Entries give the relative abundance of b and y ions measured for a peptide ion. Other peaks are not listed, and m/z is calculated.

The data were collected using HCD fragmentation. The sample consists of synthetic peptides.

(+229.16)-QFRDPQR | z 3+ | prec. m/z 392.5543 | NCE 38
120.081;23 <F immonium>
175.119;82 <y1>
200.619;8 <y3 2+>
303.178;11 <y2>
331.203;20 <b3 2+>
358.229;35 <b1>
388.716;69 <b4 2+>
400.230;100 <y3>
437.243;7 <b5 2+>
501.272;8 <b6 2+>
505.297;14 <b2>
515.257;6 <y4>

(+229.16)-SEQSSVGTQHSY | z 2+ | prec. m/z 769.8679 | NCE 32
269.113;3 <y2>
317.202;1 <b1>
406.172;32 <y3>
446.245;7 <b2>
534.231;3 <y4>
574.303;10 <b3>
635.278;2 <y5>
635.815;40 <b10 2+>
661.335;12 <b4>
679.331;45 <b11 2+>
692.300;11 <y6>
748.367;35 <b5>
791.368;2 <y7>
847.436;39 <b6>
878.400;2 <y8>
904.457;27 <b7>
965.432;2 <y9>
1005.505;41 <b8>
1133.564;100 <b9>

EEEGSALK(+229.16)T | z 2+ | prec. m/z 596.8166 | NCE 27
120.066;3 <y1>
259.092;23 <b2>
388.135;9 <b3>
467.774;10 <y7 2+>
477.323;100 <y2>
532.189;4 <b5>
537.287;11 <b8 2+>
590.407;92 <y3>
603.226;7 <b6>
661.445;64 <y4>
716.310;6 <b7>
748.477;30 <y5>
805.498;60 <y6>
934.541;38 <y7>

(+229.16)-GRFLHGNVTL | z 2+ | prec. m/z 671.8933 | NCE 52
132.102;45 <y1>
233.150;35 <y2>
287.192;60 <b1>
420.756;55 <b5 2+>
443.293;100 <b2>
449.266;65 <b6 2+>
506.288;35 <b7 2+>
590.361;45 <b3>
703.445;35 <b4>
1011.569;10 <b7>

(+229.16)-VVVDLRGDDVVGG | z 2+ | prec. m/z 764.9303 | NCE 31
133.061;2 <y2>
232.129;4 <y3>
329.239;31 <b1>
428.307;17 <b2>
456.297;7 <b6 2+>
527.375;10 <b3>
542.322;23 <b8 2+>
599.835;72 <b9 2+>
642.402;100 <b4>
649.369;17 <b10 2+>
698.904;26 <b11 2+>
727.414;14 <b12 2+>
755.486;5 <b5>
887.458;81 <y9>
1002.485;5 <y10>
1101.553;6 <y11>
1198.663;2 <b9>
1200.622;16 <y12>
1297.731;2 <b10>

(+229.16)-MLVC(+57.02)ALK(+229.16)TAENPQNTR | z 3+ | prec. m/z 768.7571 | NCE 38
175.119;59 <y1>
276.167;19 <y2>
361.211;100 <b1>
390.210;12 <y3>
474.295;80 <b2>
518.268;5 <y4>
573.363;58 <b3>
615.321;59 <y5>
637.890;51 <b7 2+>
688.414;30 <b8 2+>
694.378;25 <y10 2+>
723.932;23 <b9 2+>
729.364;54 <y6>
733.394;35 <b4>
750.920;12 <y11 2+>
786.439;14 <y12 2+>
788.454;46 <b10 2+>
804.431;33 <b5>
845.475;55 <b11 2+>
858.406;12 <y7>
866.454;30 <y13 2+>
915.988;19 <y14 2+>
917.515;20 <b6>
929.444;25 <y8>
958.031;4 <b13 2+>
972.530;24 <y15 2+>
1030.491;35 <y9>
1065.576;13 <b15 2+>
1387.749;6 <y10>

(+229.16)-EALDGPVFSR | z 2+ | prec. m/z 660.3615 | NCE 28
175.119;8 <y1>
262.151;2 <y2>
359.213;13 <b1>
409.219;2 <y3>
430.250;8 <b2>
543.334;6 <b3>
605.341;2 <y5>
658.361;99 <b4>
662.362;100 <y6>
715.382;8 <b5>
777.389;4 <y7>
890.473;3 <y8>
911.504;8 <b7>
961.510;7 <y9>
1058.572;2 <b8>
1145.604;2 <b9>

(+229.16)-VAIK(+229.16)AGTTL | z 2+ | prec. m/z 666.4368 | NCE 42
132.102;2 <y1>
233.150;8 <y2>
329.239;75 <b1>
400.276;100 <b2>
435.812;37 <b4 2+>
471.331;21 <b5 2+>
499.842;29 <b6 2+>
513.360;53 <b3>
550.366;27 <b7 2+>
600.889;12 <b8 2+>
819.514;29 <y6>
932.598;13 <y7>
1003.635;29 <y8>

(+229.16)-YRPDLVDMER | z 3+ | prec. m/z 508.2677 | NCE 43
175.119;69 <y1>
275.171;14 <b2 2+>
304.162;7 <y2>
323.697;1 <b3 2+>
381.211;100 <b4 2+>
393.234;16 <b1>
435.202;67 <y3>
437.753;13 <b5 2+>
487.287;9 <b6 2+>
544.801;80 <b7 2+>
549.335;2 <b2>
550.229;32 <y4>
610.321;3 <b8 2+>
646.387;1 <b3>
649.297;21 <y5>
674.842;3 <b9 2+>
761.414;5 <b4>
762.381;28 <y6>
874.498;2 <b5>
877.408;5 <y7>
974.461;16 <y8>
1088.594;6 <b7>

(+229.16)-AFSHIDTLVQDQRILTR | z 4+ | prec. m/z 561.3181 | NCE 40
175.119;40 <y1>
276.167;8 <y2>
301.207;19 <b1>
329.722;1 <y5 2+>
336.687;34 <b4 2+>
389.251;10 <y3>
393.229;6 <b5 2+>
393.751;81 <y6 2+>
448.276;32 <b2>
450.742;29 <b6 2+>
501.266;11 <b7 2+>
502.335;11 <y4>
515.294;4 <y8 2+>
535.308;100 <b3>
557.808;4 <b8 2+>
564.828;13 <y9 2+>
621.370;10 <y10 2+>
671.372;3 <b10 2+>
671.894;37 <y11 2+>
672.367;55 <b4>
729.407;47 <y12 2+>
785.451;2 <b5>
785.949;18 <y13 2+>
854.479;2 <y14 2+>
900.478;2 <b6>

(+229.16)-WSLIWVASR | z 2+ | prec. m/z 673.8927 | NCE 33
175.119;74 <y1>
262.151;7 <y2>
333.188;19 <y3>
416.250;58 <b1>
432.257;9 <y4>
503.282;23 <b2>
616.366;42 <b3>
618.336;30 <y5>
729.450;100 <b4>
731.420;30 <y6>
844.504;21 <y7>
915.529;58 <b5>
931.536;86 <y8>
1014.597;35 <b6>
1085.635;19 <b7>
1172.667;19 <b8>

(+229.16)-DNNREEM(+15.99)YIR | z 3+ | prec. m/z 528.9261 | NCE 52
175.119;100 <y1>
288.203;15 <y2>
345.197;52 <b1>
365.196;19 <b4 2+>
429.717;18 <b5 2+>
451.266;16 <y3>
459.240;29 <b2>
494.238;40 <b6 2+>
573.283;19 <b3>